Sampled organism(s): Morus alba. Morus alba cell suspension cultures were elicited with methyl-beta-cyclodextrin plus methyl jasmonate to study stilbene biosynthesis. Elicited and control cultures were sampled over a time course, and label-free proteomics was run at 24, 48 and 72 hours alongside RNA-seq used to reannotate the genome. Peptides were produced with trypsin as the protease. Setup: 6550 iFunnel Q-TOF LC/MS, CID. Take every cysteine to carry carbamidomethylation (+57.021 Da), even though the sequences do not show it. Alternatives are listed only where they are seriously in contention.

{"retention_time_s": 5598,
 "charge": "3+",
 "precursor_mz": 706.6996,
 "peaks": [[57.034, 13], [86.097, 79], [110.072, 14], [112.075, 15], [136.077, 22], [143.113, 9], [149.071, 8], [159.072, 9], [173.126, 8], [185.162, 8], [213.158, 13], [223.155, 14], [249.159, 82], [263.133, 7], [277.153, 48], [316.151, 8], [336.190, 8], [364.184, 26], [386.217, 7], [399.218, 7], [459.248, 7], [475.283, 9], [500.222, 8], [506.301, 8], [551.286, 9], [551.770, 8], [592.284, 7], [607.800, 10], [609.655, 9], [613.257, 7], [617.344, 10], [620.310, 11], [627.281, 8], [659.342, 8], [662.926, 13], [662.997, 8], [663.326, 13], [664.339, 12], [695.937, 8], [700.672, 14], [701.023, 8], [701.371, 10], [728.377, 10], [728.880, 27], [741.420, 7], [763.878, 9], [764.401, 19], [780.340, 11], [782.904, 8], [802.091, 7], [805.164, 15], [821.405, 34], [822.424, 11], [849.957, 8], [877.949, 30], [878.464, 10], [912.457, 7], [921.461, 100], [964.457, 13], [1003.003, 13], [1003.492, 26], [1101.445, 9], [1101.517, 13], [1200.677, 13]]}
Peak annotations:
86.097  imm L/I
110.072  imm H
136.077  imm Y
249.159  a2
277.153  b2
336.190  a3
364.184  b3
386.217  y3
459.248  b4-H2O
592.284  b5
607.800  y10++
620.310  y5
663.326  b6
664.339  y11++
701.023  prec-NH3+++
728.377  y13++
763.878  y14++
780.340  y6
821.405  y15++
877.949  y16++
912.457  y17-H2O++
921.461  y17++
964.457  y8
1003.003  y18++
1101.517  y9
Top candidate: LYSLDAGAIIHALCFSPNR [almost certain]
Modified residues: only the fixed ones
Formula: C95H148N26O27S
Error: +2.0 ppm
Residues the ladder does not order: G7-A8, A12-L13, F15-S16, P17-R19